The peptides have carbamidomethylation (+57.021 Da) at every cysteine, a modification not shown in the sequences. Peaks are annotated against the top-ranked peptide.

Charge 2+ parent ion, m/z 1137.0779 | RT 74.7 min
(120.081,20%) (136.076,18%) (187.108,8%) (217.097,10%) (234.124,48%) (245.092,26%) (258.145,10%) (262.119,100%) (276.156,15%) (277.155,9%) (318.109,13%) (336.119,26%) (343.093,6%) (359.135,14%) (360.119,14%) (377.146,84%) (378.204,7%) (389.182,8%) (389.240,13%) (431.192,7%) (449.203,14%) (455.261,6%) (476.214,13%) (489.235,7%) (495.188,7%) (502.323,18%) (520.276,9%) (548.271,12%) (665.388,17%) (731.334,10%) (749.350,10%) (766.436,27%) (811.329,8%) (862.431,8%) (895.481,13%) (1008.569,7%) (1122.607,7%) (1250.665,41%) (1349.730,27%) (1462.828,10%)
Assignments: {"276.156": "y2 +EK", "389.240": "y3 +L", "502.323": "y4 +L", "665.388": "y5 +Y", "766.436": "y6 +T", "895.481": "y7 +E", "1008.569": "y8 +I", "1122.607": "y9 +N", "1250.665": "y11 +GA", "1349.730": "y12 +V", "1462.828": "y13 +I", "262.119": "b2 +NF", "377.146": "b3 +D", "476.214": "b4 +V", "811.329": "b7 +N[Deamidated]GY", "258.145": "y2-H2O", "245.092": "b2-NH3", "359.135": "b3-H2O", "360.119": "b3-NH3", "234.124": "a2", "277.155": "internal YI", "336.119": "internal N[Deamidated]GY", "378.204": "internal TYL", "449.203": "internal N[Deamidated]GYI", "120.081": "F immonium", "136.076": "Y immonium"}
Best hit: NFDVN[Deamidated]GYIVGANIETYLLEK, firm
Modifications: deamidation on N5
Bond coverage: 14 of 19
Protein match: Myosin-9 (MYH9, P35579)
Species: Homo sapiens
Residues whose order the peaks leave open: N1-F2, N5-Y7, G10-A11, E19-K20

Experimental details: The sample comes from Homo sapiens. Fragmentation was carried out by HCD.